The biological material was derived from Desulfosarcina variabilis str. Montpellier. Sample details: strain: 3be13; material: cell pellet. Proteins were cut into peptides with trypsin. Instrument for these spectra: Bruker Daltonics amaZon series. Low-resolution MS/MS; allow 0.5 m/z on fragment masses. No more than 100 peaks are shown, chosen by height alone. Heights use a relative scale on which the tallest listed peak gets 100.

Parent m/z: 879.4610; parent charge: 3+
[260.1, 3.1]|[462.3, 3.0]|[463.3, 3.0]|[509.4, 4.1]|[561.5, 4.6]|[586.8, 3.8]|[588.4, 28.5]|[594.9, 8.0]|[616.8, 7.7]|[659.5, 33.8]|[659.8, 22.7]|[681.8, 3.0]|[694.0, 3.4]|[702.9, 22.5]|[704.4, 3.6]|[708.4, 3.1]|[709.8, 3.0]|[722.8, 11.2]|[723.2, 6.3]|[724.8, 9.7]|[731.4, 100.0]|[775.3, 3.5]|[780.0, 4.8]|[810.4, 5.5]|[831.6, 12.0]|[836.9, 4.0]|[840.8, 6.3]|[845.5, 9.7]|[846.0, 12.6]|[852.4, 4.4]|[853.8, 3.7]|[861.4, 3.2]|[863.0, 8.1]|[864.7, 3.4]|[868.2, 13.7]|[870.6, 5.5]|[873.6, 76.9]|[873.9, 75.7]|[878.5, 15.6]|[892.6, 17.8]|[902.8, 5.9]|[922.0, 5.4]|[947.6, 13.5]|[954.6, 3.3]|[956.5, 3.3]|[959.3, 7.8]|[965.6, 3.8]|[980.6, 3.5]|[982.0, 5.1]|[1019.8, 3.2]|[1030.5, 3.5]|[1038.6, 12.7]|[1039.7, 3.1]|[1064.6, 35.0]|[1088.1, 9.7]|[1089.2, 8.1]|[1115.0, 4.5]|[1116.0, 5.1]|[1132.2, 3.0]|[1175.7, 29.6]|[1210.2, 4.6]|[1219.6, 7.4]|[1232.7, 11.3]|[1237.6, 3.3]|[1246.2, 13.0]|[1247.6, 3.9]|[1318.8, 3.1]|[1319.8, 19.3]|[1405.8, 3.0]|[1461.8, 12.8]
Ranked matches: {"AKHATPLLDQLESGPWPSFVSDLK": "confident"}
Modifications: none | Elemental formula: C121H186N30O36 | Monoisotopic mass: 2635.3646 Da | Bonds covered: 11 of 23 | Neutral mass: 2635.361 Da
What each peak is:
m/z 731.4: b14++
m/z 873.9: precursor-H2O+++
m/z 1064.6: y19++
m/z 659.5: b12++
m/z 1175.7: y10
m/z 588.4: b6-H2O or y10++
m/z 702.9: b13++
m/z 1319.8: y12
m/z 892.6: y8
m/z 947.6: b9
m/z 1461.8: b14
m/z 1038.6: b19++
m/z 1232.7: y11
m/z 724.8: y13++
m/z 1088.1: b20++
m/z 845.5: y15++
m/z 594.9: b11++
m/z 780.0: b15++
m/z 1210.2: y22-H2O++
m/z 561.5: y5
m/z 509.4: b5
m/z 708.4: y6
m/z 462.3: y4